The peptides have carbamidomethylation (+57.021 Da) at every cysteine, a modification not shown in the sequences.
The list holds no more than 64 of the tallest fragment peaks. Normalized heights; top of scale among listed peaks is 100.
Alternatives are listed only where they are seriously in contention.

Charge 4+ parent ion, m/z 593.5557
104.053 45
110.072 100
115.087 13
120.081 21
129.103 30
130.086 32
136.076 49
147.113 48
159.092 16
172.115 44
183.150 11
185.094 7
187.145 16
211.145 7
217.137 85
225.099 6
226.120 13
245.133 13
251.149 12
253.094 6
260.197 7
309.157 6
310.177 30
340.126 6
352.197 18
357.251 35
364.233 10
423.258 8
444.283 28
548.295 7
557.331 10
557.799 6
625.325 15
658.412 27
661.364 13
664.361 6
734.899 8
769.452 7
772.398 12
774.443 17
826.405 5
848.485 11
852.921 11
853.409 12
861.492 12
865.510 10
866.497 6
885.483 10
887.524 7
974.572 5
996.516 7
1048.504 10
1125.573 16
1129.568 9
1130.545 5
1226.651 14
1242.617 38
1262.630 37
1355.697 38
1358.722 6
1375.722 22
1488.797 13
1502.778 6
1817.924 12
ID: MIIYRDLISHDELFSDIYK (very likely, 90%)
Modifications: none
Chemical formula: C109H167N25O32S
Calculated monoisotopic mass: 2370.1930 Da
Error: +0.3 ppm
Intensity explained: 45%
Backbone bonds with an ion: 8 of 18
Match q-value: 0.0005
Neutral mass: 2370.194 Da
Order taken from the database: M1-I2, I3-H10, D11-E12, S15-D16
Fragment matches:
147.113 → y_1+ +K
310.177 → y_2+ +Y
423.258 → y_3+ +I
625.325 → y_5+ +SD
772.398 → y_6+ +F
885.483 → y_7+ +L
1129.568 → y_9+ +DE
245.133 → b_2+ +MI
129.103 → y_1-H2O+
130.086 → y_1-NH3+
996.516 → y_8-H2O+
217.137 → a_2+
225.099 → internal SH
253.094 → internal HD
340.126 → internal SHD
104.053 → imm M
110.072 → imm H
120.081 → imm F
136.076 → imm Y

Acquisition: The biological source of the sample is Rattus norvegicus. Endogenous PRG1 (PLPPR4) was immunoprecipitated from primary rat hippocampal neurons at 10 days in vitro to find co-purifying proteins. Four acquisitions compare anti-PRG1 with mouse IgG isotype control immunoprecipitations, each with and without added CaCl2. Conditions of this sample: material: primary hippocampal neurons, immunoprecipitate; time: 10 days in vitro. Cleavage enzyme: trypsin. Spectrometer: Q Exactive HF-X. Charge deconvolution was applied to those fragments whose charge was readable.